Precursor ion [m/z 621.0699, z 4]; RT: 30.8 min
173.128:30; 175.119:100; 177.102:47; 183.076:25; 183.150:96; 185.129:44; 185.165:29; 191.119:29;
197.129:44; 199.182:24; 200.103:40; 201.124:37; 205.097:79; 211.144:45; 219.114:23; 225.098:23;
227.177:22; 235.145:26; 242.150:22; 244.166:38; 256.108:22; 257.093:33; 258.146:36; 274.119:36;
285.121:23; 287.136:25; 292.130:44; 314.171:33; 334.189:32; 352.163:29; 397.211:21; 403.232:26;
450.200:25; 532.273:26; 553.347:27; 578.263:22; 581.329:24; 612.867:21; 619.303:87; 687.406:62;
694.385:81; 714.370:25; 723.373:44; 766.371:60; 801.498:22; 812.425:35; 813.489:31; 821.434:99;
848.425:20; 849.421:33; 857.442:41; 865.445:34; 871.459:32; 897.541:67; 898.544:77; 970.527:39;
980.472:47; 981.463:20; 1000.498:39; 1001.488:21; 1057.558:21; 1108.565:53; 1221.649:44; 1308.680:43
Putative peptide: FGSSAQYVPVHSIKDVFSEVER - near certain, 99%
Molecular formula: C112H169N29O35
Calculated monoisotopic mass: 2480.2336 Da
Precursor error: +6.8 ppm
Intensity explained: 48%
Backbone bonds with an ion: 16 of 21
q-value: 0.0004
Peak annotations:
173.128:30 [internal-SI-CO]; 175.119:100 [y1]; 177.102:47 [a2]; 183.076:25 [none]; 183.150:96 [none]; 185.129:44 [none]; 185.165:29 [none]; 191.119:29 [none];
197.129:44 [internal-VP]; 199.182:24 [none]; 200.103:40 [internal-AQ]; 201.124:37 [internal-SI]; 205.097:79 [b2]; 211.144:45 [none]; 219.114:23 [none]; 225.098:23 [internal-HS];
227.177:22 [none]; 235.145:26 [none]; 242.150:22 [none]; 244.166:38 [none]; 256.108:22 [none]; 257.093:33 [none]; 258.146:36 [none]; 274.119:36 [b3-H2O];
285.121:23 [none]; 287.136:25 [y2-NH3]; 292.130:44 [b3]; 314.171:33 [none]; 334.189:32 [internal-PVH]; 352.163:29 [none]; 397.211:21 [none]; 403.232:26 [y3];
450.200:25 [b5]; 532.273:26 [y4]; 553.347:27 [none]; 578.263:22 [b6]; 581.329:24 [none]; 612.867:21 [none]; 619.303:87 [y5]; 687.406:62 [none];
694.385:81 [none]; 714.370:25 [y12-H2O^2]; 723.373:44 [y12^2]; 766.371:60 [y6]; 801.498:22 [none]; 812.425:35 [y14-H2O^2]; 813.489:31 [none]; 821.434:99 [y14^2];
848.425:20 [none]; 849.421:33 [none]; 857.442:41 [none]; 865.445:34 [y7]; 871.459:32 [none]; 897.541:67 [none]; 898.544:77 [none]; 970.527:39 [none];
980.472:47 [y8]; 981.463:20 [none]; 1000.498:39 [none]; 1001.488:21 [none]; 1057.558:21 [none]; 1108.565:53 [y9]; 1221.649:44 [y10]; 1308.680:43 [y11]

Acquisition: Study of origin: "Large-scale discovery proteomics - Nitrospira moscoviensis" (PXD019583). Taxon: Nitrospira moscoviensis. Conditions of this sample: strain: M-1; genome: NZ_CP011801.1; material: cells; medium: NOB mineral salts medium with nitrite; setting: membrane bioreactor, steady state; extract: membrane protein fraction (DDM solubilised). Proteolytic enzyme: trypsin. Mass spectrometer: Q Exactive.